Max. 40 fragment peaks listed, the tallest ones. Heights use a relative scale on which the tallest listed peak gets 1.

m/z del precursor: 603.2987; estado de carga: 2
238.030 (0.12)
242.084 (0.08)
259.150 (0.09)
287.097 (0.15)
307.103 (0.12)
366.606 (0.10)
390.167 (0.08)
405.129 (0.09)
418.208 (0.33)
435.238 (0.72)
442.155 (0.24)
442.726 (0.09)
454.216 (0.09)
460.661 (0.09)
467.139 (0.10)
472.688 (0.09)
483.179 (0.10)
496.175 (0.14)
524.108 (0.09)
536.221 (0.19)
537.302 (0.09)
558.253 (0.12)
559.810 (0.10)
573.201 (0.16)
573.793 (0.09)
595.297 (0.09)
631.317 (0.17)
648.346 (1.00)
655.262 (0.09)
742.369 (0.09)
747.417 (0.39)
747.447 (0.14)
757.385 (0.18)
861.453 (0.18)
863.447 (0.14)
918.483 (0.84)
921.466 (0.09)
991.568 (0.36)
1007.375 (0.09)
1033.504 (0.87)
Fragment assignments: y3 (435.238), y5 (648.346), y6 (747.417), y7 (861.453), y8 (918.483), y9 (1033.504), b6 (558.253), y3-NH3 (418.208), y5-NH3 (631.317), b5-NH3 (442.155), b7-NH3 (655.262), int(DGN) (287.097)
Candidate sequences:
* ATDGNVNVPYR [99%]
Modifications: none | Calculated mass: 1204.5836 Da | Bond coverage: 6 of 10 | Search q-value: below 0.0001 | Measured neutral mass: 1204.583 Da | Order not shown by the fragments: A1-T2, N7-V8, P9-R11

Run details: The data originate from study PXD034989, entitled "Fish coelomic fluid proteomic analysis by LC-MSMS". Proteolytic enzyme: trypsin. MS instrument: timsTOF Pro.